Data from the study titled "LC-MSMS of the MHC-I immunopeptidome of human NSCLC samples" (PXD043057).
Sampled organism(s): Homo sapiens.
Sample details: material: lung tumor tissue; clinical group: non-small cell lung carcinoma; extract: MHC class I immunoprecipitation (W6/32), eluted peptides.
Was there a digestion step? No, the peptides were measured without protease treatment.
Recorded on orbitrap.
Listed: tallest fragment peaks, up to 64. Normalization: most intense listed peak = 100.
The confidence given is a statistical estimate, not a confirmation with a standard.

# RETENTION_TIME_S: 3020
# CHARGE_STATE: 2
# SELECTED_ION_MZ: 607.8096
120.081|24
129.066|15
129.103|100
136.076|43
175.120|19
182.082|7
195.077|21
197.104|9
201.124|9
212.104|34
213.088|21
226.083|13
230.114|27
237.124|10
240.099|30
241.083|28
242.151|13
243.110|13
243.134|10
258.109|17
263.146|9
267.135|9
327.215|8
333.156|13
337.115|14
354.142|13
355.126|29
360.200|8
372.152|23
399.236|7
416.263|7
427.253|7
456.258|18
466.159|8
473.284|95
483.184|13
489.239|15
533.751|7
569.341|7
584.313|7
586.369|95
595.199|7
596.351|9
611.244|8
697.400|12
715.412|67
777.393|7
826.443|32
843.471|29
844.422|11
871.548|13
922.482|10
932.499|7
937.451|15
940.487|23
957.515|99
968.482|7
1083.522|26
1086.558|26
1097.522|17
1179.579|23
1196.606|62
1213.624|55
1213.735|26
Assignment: QENQELGRQL
Match confidence: 0.99
PTMs: none | Theoretical neutral mass: 1213.6051 Da | Share of listed intensity explained: 54% | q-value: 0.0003 | Protein match: Pre-mRNA-splicing regulator WTAP (WTAP, Q15007) | Protein positions: 166-175 | Measured neutral mass: 1213.605 Da | Order taken from the database: R8-Q9
Labelled peaks:
  230.114 a2
  240.099 b2-H2O
  241.083 b2-NH3
  242.151 y2-H2O
  243.110 int(NQ)
  243.134 y2-NH3
  258.109 b2
  327.215 int(LGR)
  354.142 b3-H2O
  355.126 b3-NH3
  372.152 b3
  399.236 y3-NH3
  416.263 y3
  456.258 y4-NH3
  473.284 y4
  483.184 b4-NH3
  533.751 b9-NH3^2
  569.341 y5-NH3
  586.369 y5
  611.244 b5-H2O
  697.400 y6-H2O
  715.412 y6
  826.443 y7-NH3
  843.471 y7
  937.451 b8-H2O
  940.487 y8-NH3
  957.515 y8
  1083.522 b9
  1086.558 y9